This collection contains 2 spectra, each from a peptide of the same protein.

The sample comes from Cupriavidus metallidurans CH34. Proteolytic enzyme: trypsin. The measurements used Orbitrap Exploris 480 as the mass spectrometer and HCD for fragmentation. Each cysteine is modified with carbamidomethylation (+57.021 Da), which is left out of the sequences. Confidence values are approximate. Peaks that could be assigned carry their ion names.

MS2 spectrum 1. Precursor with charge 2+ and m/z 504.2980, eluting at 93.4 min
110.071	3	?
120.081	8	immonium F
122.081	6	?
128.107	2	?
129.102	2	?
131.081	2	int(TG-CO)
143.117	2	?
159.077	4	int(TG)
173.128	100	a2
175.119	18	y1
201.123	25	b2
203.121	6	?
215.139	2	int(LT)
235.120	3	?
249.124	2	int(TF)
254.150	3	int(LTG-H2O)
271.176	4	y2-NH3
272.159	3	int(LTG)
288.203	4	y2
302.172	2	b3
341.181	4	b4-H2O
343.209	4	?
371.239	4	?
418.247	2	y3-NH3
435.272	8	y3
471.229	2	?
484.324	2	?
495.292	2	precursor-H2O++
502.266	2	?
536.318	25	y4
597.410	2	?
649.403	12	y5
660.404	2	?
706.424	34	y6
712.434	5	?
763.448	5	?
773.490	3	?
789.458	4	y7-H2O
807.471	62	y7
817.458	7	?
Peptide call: SLTGLTFIR
Match confidence: 99%

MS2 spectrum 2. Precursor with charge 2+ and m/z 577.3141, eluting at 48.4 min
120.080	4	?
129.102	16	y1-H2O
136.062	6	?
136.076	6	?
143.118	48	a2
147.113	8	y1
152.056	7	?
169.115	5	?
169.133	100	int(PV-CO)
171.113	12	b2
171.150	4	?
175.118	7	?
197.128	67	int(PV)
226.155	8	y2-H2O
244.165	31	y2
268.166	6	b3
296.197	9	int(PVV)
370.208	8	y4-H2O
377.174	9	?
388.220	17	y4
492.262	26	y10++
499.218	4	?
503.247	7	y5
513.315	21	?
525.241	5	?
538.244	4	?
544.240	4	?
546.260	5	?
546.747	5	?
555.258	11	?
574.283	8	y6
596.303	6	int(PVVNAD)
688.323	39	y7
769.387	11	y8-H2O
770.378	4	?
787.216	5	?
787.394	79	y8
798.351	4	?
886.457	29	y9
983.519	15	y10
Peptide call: GLPVVNADGSPK
Match confidence: 99%

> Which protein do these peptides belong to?
ABC-type sugar transporter, periplasmic component, probable sugar binding (Rmet_2229, Q1LL68).

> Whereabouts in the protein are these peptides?
GLPVVNADGSPK (367-378), SLTGLTFIR (435-443).

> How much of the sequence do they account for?
21 of 580 amino acid residues (4%).